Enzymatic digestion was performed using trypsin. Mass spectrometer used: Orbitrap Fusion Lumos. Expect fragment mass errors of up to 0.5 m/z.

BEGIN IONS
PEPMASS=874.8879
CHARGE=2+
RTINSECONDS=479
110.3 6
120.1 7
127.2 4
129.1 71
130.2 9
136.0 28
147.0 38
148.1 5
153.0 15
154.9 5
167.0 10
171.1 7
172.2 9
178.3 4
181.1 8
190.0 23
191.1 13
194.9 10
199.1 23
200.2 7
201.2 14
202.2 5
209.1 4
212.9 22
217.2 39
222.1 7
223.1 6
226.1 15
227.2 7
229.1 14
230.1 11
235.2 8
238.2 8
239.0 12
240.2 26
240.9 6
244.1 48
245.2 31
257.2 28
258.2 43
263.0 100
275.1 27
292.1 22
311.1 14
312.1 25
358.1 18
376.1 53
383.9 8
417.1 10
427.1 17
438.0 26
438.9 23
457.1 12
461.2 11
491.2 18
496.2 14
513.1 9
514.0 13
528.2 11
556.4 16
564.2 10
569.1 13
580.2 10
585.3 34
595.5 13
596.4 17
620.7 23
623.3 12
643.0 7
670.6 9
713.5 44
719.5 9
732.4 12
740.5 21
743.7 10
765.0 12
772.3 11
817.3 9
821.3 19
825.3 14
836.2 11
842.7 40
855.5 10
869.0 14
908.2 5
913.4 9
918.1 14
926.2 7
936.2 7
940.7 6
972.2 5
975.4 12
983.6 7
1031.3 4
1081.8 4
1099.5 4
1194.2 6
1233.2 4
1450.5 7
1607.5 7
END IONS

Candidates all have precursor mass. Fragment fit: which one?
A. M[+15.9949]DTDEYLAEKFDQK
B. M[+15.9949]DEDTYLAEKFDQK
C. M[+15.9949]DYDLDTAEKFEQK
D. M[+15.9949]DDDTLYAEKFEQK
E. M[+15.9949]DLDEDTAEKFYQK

Answer E: M[+15.9949]DLDEDTAEKFYQK.

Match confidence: near certain, 99%
Assignments:
y1-H2O: 129.1
imm(Y): 136.0
y1: 147.0
a2: 235.2
y2-H2O: 257.2
b2: 263.0
y2: 275.1
b3-H2O: 358.1
b3: 376.1
y7²⁺: 457.1
b4: 491.2
y9-H2O²⁺: 556.4
y4: 585.3
y5: 713.5
y12²⁺: 743.7
y6-NH3: 825.3
b7: 836.2
y7: 913.4